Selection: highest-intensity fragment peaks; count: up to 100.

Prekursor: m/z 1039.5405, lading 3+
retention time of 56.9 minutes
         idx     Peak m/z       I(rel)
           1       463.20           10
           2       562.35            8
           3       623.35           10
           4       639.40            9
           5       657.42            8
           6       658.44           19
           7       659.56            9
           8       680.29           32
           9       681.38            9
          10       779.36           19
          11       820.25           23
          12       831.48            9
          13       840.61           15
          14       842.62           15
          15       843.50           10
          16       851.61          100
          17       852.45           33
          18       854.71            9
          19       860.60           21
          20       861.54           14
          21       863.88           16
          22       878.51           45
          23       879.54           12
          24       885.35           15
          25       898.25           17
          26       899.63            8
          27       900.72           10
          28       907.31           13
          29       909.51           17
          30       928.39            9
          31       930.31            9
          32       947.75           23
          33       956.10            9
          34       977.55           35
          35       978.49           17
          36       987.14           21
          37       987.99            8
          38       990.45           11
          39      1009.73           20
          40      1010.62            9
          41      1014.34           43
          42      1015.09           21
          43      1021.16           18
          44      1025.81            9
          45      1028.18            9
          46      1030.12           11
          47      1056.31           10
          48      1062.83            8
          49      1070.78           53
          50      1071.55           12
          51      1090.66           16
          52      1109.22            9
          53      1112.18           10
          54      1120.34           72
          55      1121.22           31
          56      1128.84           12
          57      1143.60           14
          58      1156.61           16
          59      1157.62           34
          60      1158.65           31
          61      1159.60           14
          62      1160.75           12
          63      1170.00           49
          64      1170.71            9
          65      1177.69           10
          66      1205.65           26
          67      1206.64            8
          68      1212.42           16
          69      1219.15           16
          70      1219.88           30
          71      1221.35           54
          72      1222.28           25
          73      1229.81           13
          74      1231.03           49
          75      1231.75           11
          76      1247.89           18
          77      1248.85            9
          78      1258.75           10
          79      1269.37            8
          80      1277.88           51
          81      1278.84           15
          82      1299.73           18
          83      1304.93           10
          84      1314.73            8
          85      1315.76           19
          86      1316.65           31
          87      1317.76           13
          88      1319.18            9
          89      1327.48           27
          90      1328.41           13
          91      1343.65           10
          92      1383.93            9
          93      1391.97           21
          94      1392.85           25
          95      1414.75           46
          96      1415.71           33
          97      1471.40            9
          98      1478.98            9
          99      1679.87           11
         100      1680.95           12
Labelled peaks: 623.35 [y7], 680.29 [y8 +G], 779.36 [y9 +V], 878.51 [y10 +V], 977.55 [y11 +V], 1090.66 [y12 +I], 1205.65 [y13 +D], 1478.98 [y16 +SSV], 1231.03 [y25^2], 657.42 [b6], 1009.73 [b9 +PVR], 820.25 [b15^2], 907.31 [b17^2 +SS], 1014.34 [b19^2 +VD], 1070.78 [b20^2 +I], 1120.34 [b21^2 +V], 1170.00 [b22^2 +V], 1219.15 [b23^2 +V], 1247.89 [b24^2 +G], 639.40 [b6-18], 681.38 [y8+i], 879.54 [y10+i], 978.49 [y11+i], 1010.62 [b9+i], 1206.64 [y13+i]
Top candidate: DVFASHPVRPSAFNLSSVDIVVVGSGSSASK
Conf.: 90%
Mods: none
Chemical formula: C137H218N38O45
Error: +1.9 ppm
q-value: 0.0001
Protein's organism: Trypanosoma brucei
Measured neutral mass: 3115.600 Da
Residues whose order the peaks leave open: D1-H6, P7-R9, P10-L15, S25-K31

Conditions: The sample analysed here came from Trypanosoma brucei brucei TREU927. The proteins had been digested by trypsin. Run on LTQ Orbitrap Elite. Fragment masses are of low resolution, good to about 0.5 m/z.